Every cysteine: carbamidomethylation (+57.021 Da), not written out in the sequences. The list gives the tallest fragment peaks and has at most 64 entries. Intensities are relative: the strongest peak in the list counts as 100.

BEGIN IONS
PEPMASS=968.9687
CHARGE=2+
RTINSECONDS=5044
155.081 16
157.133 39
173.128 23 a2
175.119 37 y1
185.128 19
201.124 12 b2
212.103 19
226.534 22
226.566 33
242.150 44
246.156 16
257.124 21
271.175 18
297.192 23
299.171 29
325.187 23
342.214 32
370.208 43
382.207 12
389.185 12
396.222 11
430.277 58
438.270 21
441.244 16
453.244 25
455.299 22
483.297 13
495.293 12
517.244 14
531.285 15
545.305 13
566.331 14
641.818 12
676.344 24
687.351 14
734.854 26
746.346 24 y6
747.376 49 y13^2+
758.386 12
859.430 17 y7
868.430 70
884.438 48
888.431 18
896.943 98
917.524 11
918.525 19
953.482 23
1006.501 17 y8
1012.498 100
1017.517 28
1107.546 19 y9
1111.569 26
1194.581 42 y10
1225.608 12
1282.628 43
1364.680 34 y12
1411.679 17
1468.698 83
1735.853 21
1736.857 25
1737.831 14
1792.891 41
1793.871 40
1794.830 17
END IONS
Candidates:
#1 SLENEGLSTFIYTGSYR	99%
Error: +0.7 ppm
Matched intensity: 16%
Protein match: Isoaspartyl dipeptidase (Ferpe_1634, H9UDV0)
Residues the ladder does not order: S1-L2, E3-N4, G6-L7, Y12-Y16
Probably mixed in: AIGAGLAM[Oxidation]GIGAIGPGIGEGNVGAHAMDAIAR/3 at m/z 968.83, with 185.128 (b2), 242.150 (b3), 246.156 (y2), 370.208 (b5), 430.277 (y4), 545.305 (y5), 676.344 (y6), 758.386 (b9), 884.438 (y8), 1012.498 (y10), 1111.569 (y11), 1225.608 (y12), 1282.628 (y13), 1411.679 (y14), 1468.698 (y15), 1735.853 (y18)

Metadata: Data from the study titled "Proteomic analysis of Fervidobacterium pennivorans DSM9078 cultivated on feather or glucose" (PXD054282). The biological source of the sample is Fervidobacterium pennivorans DSM 9078. Conditions of this sample: strain: DSM 9078; genome: CP003260. Protease used: trypsin. Mass spectrometer used: Orbitrap Exploris 480.